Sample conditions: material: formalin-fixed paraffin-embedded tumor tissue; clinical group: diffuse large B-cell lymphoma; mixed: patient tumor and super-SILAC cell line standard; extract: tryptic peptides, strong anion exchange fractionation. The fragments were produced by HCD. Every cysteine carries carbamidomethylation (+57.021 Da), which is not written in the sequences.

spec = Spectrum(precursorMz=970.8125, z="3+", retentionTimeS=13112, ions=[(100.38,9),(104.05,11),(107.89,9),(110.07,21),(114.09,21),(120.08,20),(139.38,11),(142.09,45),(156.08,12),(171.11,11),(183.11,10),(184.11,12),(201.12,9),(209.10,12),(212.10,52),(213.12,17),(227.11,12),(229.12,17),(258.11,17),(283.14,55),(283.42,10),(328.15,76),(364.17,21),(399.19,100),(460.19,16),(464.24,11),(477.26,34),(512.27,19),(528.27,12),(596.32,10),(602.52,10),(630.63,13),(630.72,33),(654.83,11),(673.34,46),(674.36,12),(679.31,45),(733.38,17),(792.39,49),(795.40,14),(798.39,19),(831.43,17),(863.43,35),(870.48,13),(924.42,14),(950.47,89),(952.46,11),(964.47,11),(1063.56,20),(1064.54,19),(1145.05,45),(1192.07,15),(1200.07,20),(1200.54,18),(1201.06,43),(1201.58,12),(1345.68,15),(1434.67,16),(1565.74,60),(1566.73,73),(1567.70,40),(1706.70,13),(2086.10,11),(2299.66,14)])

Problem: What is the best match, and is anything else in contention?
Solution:
* (ac)-VADALTNAVAHVDDMPNALSALSDLHAH - secure, 99%

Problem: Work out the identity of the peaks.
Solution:
b4: 399.19
y9: 950.47
b3: 328.15
b15: 1565.74
int. PNA: 283.14
int. PN: 212.10
y7: 792.39
y13^2+: 673.34
y6: 679.31
b1: 142.09
y8: 863.43
y4: 477.26
a1: 114.09
imm(H): 110.07
y3: 364.17
y10: 1063.56
y23^2+: 1200.07
b8: 798.39
b5: 512.27
b2: 213.12
int. ADA: 258.11
int. DL: 229.12
b14: 1434.67
y13: 1345.68
b18^2+: 924.42
y2: 227.11
y1: 156.08
y2-18: 209.10
int. PN-28: 184.11
imm(M): 104.05
int. AV: 171.11
int. LS-18: 183.11
int. LS: 201.12